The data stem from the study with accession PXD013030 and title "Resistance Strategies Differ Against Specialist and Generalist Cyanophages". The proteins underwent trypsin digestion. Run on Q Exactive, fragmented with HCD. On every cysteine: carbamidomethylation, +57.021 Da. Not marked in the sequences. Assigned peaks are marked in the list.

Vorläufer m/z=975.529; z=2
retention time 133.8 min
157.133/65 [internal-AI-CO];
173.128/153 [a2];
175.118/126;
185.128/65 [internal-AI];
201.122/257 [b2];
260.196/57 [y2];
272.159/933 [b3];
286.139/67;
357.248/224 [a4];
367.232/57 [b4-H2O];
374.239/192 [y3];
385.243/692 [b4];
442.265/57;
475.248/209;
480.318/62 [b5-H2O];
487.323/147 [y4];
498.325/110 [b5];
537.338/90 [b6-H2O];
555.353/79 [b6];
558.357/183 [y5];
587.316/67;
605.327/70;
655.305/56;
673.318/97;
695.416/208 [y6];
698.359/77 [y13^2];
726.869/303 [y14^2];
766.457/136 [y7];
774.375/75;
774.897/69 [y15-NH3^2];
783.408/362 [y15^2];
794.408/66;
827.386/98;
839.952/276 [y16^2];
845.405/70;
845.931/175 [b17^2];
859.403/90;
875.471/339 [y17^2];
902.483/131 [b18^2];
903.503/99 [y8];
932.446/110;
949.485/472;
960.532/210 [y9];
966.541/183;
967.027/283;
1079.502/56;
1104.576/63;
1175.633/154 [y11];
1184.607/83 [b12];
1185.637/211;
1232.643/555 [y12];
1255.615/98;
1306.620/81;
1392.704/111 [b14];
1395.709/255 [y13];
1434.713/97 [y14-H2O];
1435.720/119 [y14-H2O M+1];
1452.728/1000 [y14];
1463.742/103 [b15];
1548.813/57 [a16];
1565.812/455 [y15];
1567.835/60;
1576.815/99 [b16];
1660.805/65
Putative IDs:
  TVAIIGYGSQGHAHALNLK, very strong
PTMs: none
Calculated monoisotopic mass: 1949.0483 Da
Bonds covered: 16 of 18
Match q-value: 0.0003
Observed mass: 1949.043 Da
Order not shown by the fragments: T1-V2, S9-Q10